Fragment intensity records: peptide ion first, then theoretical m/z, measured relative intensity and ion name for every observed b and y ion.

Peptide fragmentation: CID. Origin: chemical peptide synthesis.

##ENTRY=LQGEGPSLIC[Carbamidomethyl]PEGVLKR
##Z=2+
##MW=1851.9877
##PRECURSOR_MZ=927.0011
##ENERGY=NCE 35
"MZ","Abund","annotation"
"299.171","2","b3"
"303.214","2","y2"
"416.298","10","y3"
"428.214","4","b4"
"485.235","2","b5"
"515.366","3","y4"
"536.303","1","y9²⁺"
"572.388","30","y5"
"582.288","1","b6"
"636.361","9","y11²⁺"
"669.320","2","b7"
"684.887","7","y12²⁺"
"701.430","3","y6"
"713.398","61","y13²⁺"
"777.919","13","y14²⁺"
"782.404","9","b8"
"798.483","70","y7"
"806.430","82","y15²⁺"
"870.459","9","y16²⁺"
"895.488","29","b9"
"958.514","100","y8"
"1055.519","10","b10"
"1071.598","55","y9"
"1184.682","14","y10"
"1271.714","3","y11"
"1281.614","8","b12"
"1338.636","1","b13"
"1368.767","19","y12"
"1425.788","20","y13"
"1437.704","5","b14"
"1550.788","4","b15"
"1554.831","1","y14"
"1611.852","9","y15"
"1678.883","4","b16"
"1739.911","1","y16"
$$$$

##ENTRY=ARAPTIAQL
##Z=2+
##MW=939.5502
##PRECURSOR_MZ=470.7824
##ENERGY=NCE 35
"MZ","Abund","annotation"
"132.102","1","y1"
"228.146","2","b2"
"249.145","1","b5²⁺"
"260.160","8","y2"
"299.183","2","b3"
"305.687","1","b6²⁺"
"331.198","9","y3"
"341.206","23","b7²⁺"
"396.235","9","b4"
"405.235","100","b8²⁺"
"435.264","1","y8²⁺"
"444.282","2","y4"
"497.283","3","b5"
"545.329","1","y5"
"610.367","29","b6"
"642.382","2","y6"
"681.404","22","b7"
"713.419","3","y7"
"809.463","11","b8"
"869.520","1","y8"
$$$$

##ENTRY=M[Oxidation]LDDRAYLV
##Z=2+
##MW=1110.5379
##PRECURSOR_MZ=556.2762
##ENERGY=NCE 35
"MZ","Abund","annotation"
"231.170","13","y2"
"261.127","3","b2"
"311.190","1","y5²⁺"
"324.145","1","b5²⁺"
"359.663","2","b6²⁺"
"376.154","2","b3"
"394.234","3","y3"
"426.217","2","y7²⁺"
"441.195","35","b7²⁺"
"465.271","15","y4"
"482.759","3","y8²⁺"
"491.181","2","b4"
"497.737","100","b8²⁺"
"621.372","1","y5"
"647.282","2","b5"
"718.319","7","b6"
"736.399","3","y6"
"851.426","8","y7"
"881.382","51","b7"
"964.510","1","y8"
"994.466","19","b8"
$$$$

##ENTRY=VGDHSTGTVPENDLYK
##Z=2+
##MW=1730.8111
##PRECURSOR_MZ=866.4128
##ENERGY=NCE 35
"MZ","Abund","annotation"
"310.176","3","y2"
"409.183","6","b4"
"423.260","5","y3"
"476.230","1","b10²⁺"
"489.251","1","y8²⁺"
"496.215","7","b5"
"538.287","2","y4"
"539.774","1","y9²⁺"
"568.285","1","y10²⁺"
"597.263","6","b6"
"652.330","8","y5"
"654.284","4","b7"
"655.286","2","b13²⁺"
"662.325","1","y12²⁺"
"711.828","2","b14²⁺"
"730.854","18","y13²⁺"
"755.332","11","b8"
"781.373","2","y6"
"788.368","4","y14²⁺"
"793.360","1","b15²⁺"
"816.879","3","y15²⁺"
"854.400","52","b9"
"878.425","100","y7"
"951.453","1","b10"
"977.494","15","y8"
"1078.542","9","y9"
"1080.496","5","b11"
"1135.563","24","y10"
"1194.539","2","b12"
"1236.611","25","y11"
"1309.566","7","b13"
"1323.643","23","y12"
"1422.650","7","b14"
"1460.702","1","y13"
"1585.713","6","b15"
$$$$

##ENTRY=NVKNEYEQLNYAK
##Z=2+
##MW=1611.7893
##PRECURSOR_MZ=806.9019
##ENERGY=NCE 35
"MZ","Abund","annotation"
"342.214","2","b3"
"374.685","1","b6²⁺"
"381.213","9","y3"
"433.224","1","y7²⁺"
"439.206","6","b7²⁺"
"456.257","7","b4"
"495.256","15","y4"
"503.235","1","b8²⁺"
"585.299","10","b5"
"608.340","12","y5"
"616.799","2","b10²⁺"
"636.299","1","y10²⁺"
"698.331","5","b11²⁺"
"700.346","100","y11²⁺"
"733.849","2","b12²⁺"
"736.399","19","y6"
"748.362","9","b6"
"749.880","16","y12²⁺"
"865.441","21","y7"
"877.405","10","b7"
"1005.464","5","b8"
"1028.505","40","y8"
"1118.548","10","b9"
"1157.547","28","y9"
"1232.591","8","b10"
"1271.590","72","y10"
"1395.654","6","b11"
"1399.685","14","y11"
"1466.691","5","b12"
$$$$

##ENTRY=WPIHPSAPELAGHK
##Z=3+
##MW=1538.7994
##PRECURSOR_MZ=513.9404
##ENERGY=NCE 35
"MZ","Abund","annotation"
"147.113","1","y1"
"171.100","1","y3²⁺"
"206.619","1","y4²⁺"
"263.161","8","y5²⁺"
"284.139","3","b2"
"284.172","3","y2"
"316.171","1","b5²⁺"
"341.193","9","y3"
"359.687","1","b6²⁺"
"376.208","37","y7²⁺"
"395.206","4","b7²⁺"
"397.223","3","b3"
"411.727","3","y8²⁺"
"412.230","22","y4"
"443.732","1","b8²⁺"
"455.243","1","y9²⁺"
"503.769","16","y10²⁺"
"508.253","100","b9²⁺"
"525.314","15","y5"
"534.282","9","b4"
"564.795","4","b10²⁺"
"572.299","8","y11²⁺"
"600.314","1","b11²⁺"
"628.825","13","b12²⁺"
"628.841","13","y12²⁺"
"631.335","2","b5"
"654.357","11","y6"
"677.367","31","y13²⁺"
"718.367","2","b6"
"751.410","13","y7"
"789.404","11","b7"
"822.447","2","y8"
"909.479","1","y9"
"1006.532","4","y10"
"1015.500","2","b9"
"1128.584","1","b10"
"1143.591","1","y11"
"1256.642","1","b12"
"1256.675","1","y12"
$$$$

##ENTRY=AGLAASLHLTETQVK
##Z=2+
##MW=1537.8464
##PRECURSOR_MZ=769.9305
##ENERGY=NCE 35
"MZ","Abund","annotation"
"242.150","4","b3"
"246.181","3","y2"
"313.187","5","b4"
"361.203","1","b8²⁺"
"374.240","3","y3"
"384.224","4","b5"
"417.745","1","b9²⁺"
"468.269","2","b10²⁺"
"471.256","3","b6"
"475.287","24","y4"
"478.264","7","y8²⁺"
"534.806","2","y9²⁺"
"578.322","6","y10²⁺"
"583.314","4","b12²⁺"
"584.340","4","b7"
"604.330","14","y5"
"613.841","19","y11²⁺"
"647.344","5","b13²⁺"
"649.359","23","y12²⁺"
"696.878","6","b14²⁺"
"705.378","50","y6"
"721.399","28","b8"
"734.412","5","y14²⁺"
"818.462","46","y7"
"834.483","26","b9"
"935.531","13","b10"
"955.521","100","y8"
"1064.573","24","b11"
"1068.605","29","y9"
"1155.637","46","y10"
"1165.621","6","b12"
"1226.674","21","y11"
"1293.680","10","b13"
"1297.711","5","y12"
"1392.748","14","b14"
"1410.795","1","y13"
"1467.817","1","y14"
$$$$

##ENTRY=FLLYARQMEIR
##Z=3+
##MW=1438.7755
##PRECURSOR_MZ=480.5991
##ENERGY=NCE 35
"MZ","Abund","annotation"
"175.119","2","y1"
"209.126","1","y3²⁺"
"261.160","19","b2"
"288.203","2","y2"
"338.676","1","y5²⁺"
"374.244","3","b3"
"416.727","3","y6²⁺"
"417.246","3","y3"
"452.245","16","y7²⁺"
"512.276","1","b8²⁺"
"533.777","18","y8²⁺"
"537.307","1","b4"
"548.286","1","y4"
"576.797","2","b9²⁺"
"590.319","100","y9²⁺"
"608.344","1","b5"
"633.339","1","b10²⁺"
"646.861","6","y10²⁺"
"676.345","2","y5"
"764.445","1","b6"
"832.446","1","y6"
"892.504","1","b7"
"903.483","1","y7"
$$$$

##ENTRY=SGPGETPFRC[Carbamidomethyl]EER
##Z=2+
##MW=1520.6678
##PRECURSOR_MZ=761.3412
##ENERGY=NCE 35
"MZ","Abund","annotation"
"242.114","1","b3"
"299.135","1","b4"
"304.162","63","y2"
"428.178","3","b5"
"433.204","3","y3"
"448.706","3","y6²⁺"
"465.227","3","b9²⁺"
"497.232","9","y7²⁺"
"529.225","4","b6"
"545.243","1","b10²⁺"
"547.756","68","y8²⁺"
"593.235","18","y4"
"609.764","1","b11²⁺"
"612.277","4","y9²⁺"
"626.278","2","b7"
"640.788","4","y10²⁺"
"674.285","5","b12²⁺"
"689.314","21","y11²⁺"
"749.336","4","y5"
"773.346","2","b8"
"929.448","9","b9"
"993.457","5","y7"
"1089.478","2","b10"
"1094.505","3","y8"
"1218.521","100","b11"
"1280.569","1","y10"
"1347.563","35","b12"
"1434.643","1","y12"
$$$$

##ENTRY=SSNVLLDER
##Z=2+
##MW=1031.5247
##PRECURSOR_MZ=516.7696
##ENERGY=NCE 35
"MZ","Abund","annotation"
"175.071","4","b2"
"175.119","4","y1"
"289.114","8","b3"
"304.162","15","y2"
"323.182","1","y5²⁺"
"388.183","42","b4"
"419.188","29","y3"
"429.738","10","y7²⁺"
"473.254","3","y8²⁺"
"501.267","25","b5"
"532.273","46","y4"
"614.351","17","b6"
"645.357","100","y5"
"729.378","7","b7"
"744.425","12","y6"
"858.420","13","b8"
"858.468","13","y7"
"945.500","1","y8"
$$$$

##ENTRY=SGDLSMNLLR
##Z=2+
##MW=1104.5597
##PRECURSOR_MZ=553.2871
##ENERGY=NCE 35
"MZ","Abund","annotation"
"175.119","8","y1"
"260.088","42","b3"
"288.203","21","y2"
"323.689","1","y5²⁺"
"367.205","1","y6²⁺"
"373.172","20","b4"
"401.287","10","y3"
"460.204","20","b5"
"481.260","6","y8²⁺"
"509.771","3","y9²⁺"
"515.330","28","y4"
"591.244","7","b6"
"646.370","48","y5"
"705.287","3","b7"
"733.403","100","y6"
"818.371","10","b8"
"846.487","20","y7"
"931.455","11","b9"
"961.514","4","y8"
"1018.535","1","y9"
$$$$

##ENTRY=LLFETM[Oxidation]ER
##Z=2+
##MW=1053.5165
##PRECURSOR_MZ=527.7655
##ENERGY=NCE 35
"MZ","Abund","annotation"
"175.119","5","y1"
"227.175","25","b2"
"304.162","4","y2"
"341.147","1","y5²⁺"
"374.244","7","b3"
"414.681","39","y6²⁺"
"451.197","5","y3"
"471.223","11","y7²⁺"
"503.286","7","b4"
"552.245","17","y4"
"604.334","2","b5"
"681.287","20","y5"
"751.370","2","b6"
"828.356","100","y6"
"880.412","5","b7"
"941.440","2","y7"
$$$$

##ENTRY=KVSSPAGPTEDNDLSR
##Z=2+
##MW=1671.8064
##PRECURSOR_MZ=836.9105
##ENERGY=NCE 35
"MZ","Abund","annotation"
"262.151","2","y2"
"315.203","3","b3"
"375.235","22","y3"
"402.235","7","b4"
"413.227","1","b9²⁺"
"475.215","1","y8²⁺"
"490.262","3","y4"
"499.287","1","b5"
"523.741","3","y9²⁺"
"535.262","1","b11²⁺"
"552.252","5","y10²⁺"
"570.325","8","b6"
"587.770","1","y11²⁺"
"592.283","1","b12²⁺"
"604.305","47","y5"
"627.346","13","b7"
"636.297","52","y12²⁺"
"679.813","14","y13²⁺"
"706.339","1","b14²⁺"
"719.332","17","y6"
"723.329","5","y14²⁺"
"724.399","1","b8"
"772.863","7","y15²⁺"
"825.446","2","b9"
"848.374","5","y7"
"949.422","4","y8"
"954.489","8","b10"
"1046.475","47","y9"
"1069.516","35","b11"
"1103.496","55","y10"
"1174.533","17","y11"
"1183.559","1","b12"
"1271.586","100","y12"
"1298.586","23","b13"
"1358.618","17","y13"
"1411.670","4","b14"
"1445.650","34","y14"
"1498.702","3","b15"
"1544.719","8","y15"
$$$$

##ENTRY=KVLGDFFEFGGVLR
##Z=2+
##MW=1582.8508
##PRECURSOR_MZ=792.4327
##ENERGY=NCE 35
"MZ","Abund","annotation"
"228.171","1","b2"
"288.203","7","y2"
"341.255","11","b3"
"387.271","4","y3"
"389.216","1","y7²⁺"
"398.276","3","b4"
"404.224","1","b7²⁺"
"444.293","11","y4"
"501.314","38","y5"
"513.303","41","b5"
"536.285","2","y9²⁺"
"542.279","1","b9²⁺"
"599.301","1","b11²⁺"
"622.309","2","y11²⁺"
"648.383","65","y6"
"660.372","15","b6"
"678.851","12","y12²⁺"
"705.377","3","b13²⁺"
"728.385","12","y13²⁺"
"777.425","50","y7"
"807.440","11","b7"
"924.494","70","y8"
"936.483","26","b8"
"1071.562","100","y9"
"1083.551","13","b9"
"1140.572","4","b10"
"1186.589","21","y10"
"1197.594","4","b11"
"1243.611","68","y11"
"1296.662","9","b12"
"1356.695","89","y12"
"1409.746","13","b13"
"1455.763","28","y13"
$$$$